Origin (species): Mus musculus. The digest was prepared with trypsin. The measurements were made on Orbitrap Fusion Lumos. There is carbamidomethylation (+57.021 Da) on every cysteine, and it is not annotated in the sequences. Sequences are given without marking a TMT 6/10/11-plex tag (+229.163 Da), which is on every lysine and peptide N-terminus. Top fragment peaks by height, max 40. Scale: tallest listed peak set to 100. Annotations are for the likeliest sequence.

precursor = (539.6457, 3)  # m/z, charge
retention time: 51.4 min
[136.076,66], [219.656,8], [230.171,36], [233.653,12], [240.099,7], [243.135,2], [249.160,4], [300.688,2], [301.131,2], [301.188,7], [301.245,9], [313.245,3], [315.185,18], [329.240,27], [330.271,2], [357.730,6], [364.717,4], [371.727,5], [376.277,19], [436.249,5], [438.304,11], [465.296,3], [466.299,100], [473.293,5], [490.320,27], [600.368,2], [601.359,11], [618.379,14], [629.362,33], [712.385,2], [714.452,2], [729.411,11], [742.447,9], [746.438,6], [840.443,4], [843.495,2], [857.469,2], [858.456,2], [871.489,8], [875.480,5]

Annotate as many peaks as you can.
mz,ion
136.076,Imm-Y
230.171,intact tag
233.653,b2^2+
243.135,internal LE
301.131,internal HY
301.245,a1
315.185,b3^2+
329.240,b1
371.727,b4^2+
376.277,y1
436.249,b5^2+
438.304,a2
466.299,b2
473.293,y2-NH3
490.320,y2
600.368,y3-H2O
618.379,y3
629.362,b3
714.452,a4
729.411,y4-NH3
742.447,b4
746.438,y4
843.495,a5
857.469,y5-H2O
858.456,y5-NH3
871.489,b5
875.480,y5

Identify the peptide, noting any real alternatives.
VHYLEQQNK
Confidence in the match: 0.99

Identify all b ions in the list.
b1, b2, b3, b4 and b5.

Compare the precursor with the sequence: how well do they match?
The error is +4.0 ppm, given a calculated m/z of 539.6435.

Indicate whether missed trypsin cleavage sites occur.
The peptide contains none.

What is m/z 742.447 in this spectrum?
m/z 742.447 is due to b4, that is, the first 4 residues (VHYL), charge 1+.